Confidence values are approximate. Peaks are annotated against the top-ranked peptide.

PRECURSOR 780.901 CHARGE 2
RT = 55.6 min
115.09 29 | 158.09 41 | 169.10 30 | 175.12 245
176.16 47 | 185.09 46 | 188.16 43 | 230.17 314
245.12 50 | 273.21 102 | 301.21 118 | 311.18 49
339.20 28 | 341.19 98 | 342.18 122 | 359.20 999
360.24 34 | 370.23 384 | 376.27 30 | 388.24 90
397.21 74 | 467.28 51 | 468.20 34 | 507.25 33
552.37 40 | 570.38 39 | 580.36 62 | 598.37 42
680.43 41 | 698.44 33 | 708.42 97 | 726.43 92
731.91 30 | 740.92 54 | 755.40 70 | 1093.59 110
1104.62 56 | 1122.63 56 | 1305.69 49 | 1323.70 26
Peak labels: y1-NH3 at 158.09, int. PA at 169.10, y1 at 175.12, int. PS at 185.09, intact tag at 230.17, y2-NH3 at 245.12, a1 at 273.21, b1 at 301.21, int. PIQ at 339.20, y3-H2O at 341.19, y3-NH3 at 342.18, y3 at 359.20, b2-H3PO4 at 370.23, int. PALD at 397.21, b3-H3PO4 at 467.28, b2 at 468.20, b4-H3PO4 at 580.36, b5-H3PO4 at 708.42, prec-H3PO4(2+) at 731.91, y7 at 755.40, y10 at 1093.59, b9-H3PO4 at 1104.62
Proposed peptides:
* (+229.16)-AS(+79.97)PIQPALDPSR: almost certain
Molecular formula: C62[13C]4H111N17[15N]O23P | Calculated mass: 1559.7912 Da | Intensity explained: 79% | Source protein: Sphingosine 1-phosphate receptor 3 (S1PR3, Q99500) | Residues: 325-336 | Organism: Homo sapiens | Precursor neutral mass: 1559.787 Da | Stretches of unproven order: P3-Q5, P6-D9, P10-S11

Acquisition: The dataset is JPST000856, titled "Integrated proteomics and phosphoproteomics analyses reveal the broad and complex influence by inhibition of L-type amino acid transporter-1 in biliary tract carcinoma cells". The sample analysed here came from Homo sapiens. Sample details: strain: KKU-100; material: biliary tract cancer cells; extract: IMAC phosphopeptide enrichment. Proteolysis: trypsin. Data acquired on Q Exactive.